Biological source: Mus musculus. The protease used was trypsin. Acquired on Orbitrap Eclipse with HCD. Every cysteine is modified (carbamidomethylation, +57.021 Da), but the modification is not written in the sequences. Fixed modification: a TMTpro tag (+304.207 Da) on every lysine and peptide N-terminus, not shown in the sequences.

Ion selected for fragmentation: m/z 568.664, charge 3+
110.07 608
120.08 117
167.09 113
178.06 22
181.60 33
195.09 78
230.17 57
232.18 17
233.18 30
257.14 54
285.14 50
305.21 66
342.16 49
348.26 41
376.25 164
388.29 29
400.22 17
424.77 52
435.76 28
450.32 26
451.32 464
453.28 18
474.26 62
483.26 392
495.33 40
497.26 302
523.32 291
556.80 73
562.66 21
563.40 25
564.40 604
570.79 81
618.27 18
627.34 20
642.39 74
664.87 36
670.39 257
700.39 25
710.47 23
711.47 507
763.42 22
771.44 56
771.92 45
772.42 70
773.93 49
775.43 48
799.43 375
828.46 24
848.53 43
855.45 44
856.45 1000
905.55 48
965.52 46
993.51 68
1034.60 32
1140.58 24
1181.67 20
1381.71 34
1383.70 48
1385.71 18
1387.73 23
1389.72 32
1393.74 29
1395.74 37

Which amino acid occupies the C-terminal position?
The residue is lysine (K).

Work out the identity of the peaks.
imm H = 110.07; imm F = 120.08; internal GH-28 = 167.09; internal GH = 195.09; internal HF-28 = 257.14; internal HF = 285.14; cleaved tag = 305.21; internal GHF = 342.16; a1 = 348.26; b1 = 376.25; y4^2 = 424.77; y1 = 451.32; y5^2 = 453.28; a2 = 495.33; b6^2 = 497.26; b2 = 523.32; precursor-18^3 = 562.66; y2 = 564.40; b7^2 = 570.79; b8^2 = 627.34; a3 = 642.39; y8^2 = 664.87; b3 = 670.39; y3 = 711.47; a4 = 771.44; b4 = 799.43; a5 = 828.46; y4 = 848.53; b5 = 856.45; y5 = 905.55; a6 = 965.52; b6 = 993.51; y6 = 1034.60; b7 = 1140.58; y7 = 1181.67

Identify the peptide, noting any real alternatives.
AFFEGHFLK 0.99

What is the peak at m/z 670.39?
The peak at m/z 670.39 belongs to b3, i.e. the first 3 residues (AFF), charge 1+.

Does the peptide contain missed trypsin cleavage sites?
Missed sites: 0.

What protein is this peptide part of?
FHF complex subunit HOOK interacting protein 2A (Fhip2a, Q8CDM8), residues 628 to 636.

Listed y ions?
y1, y2, y3, y4, y5, y6, y7 and y8.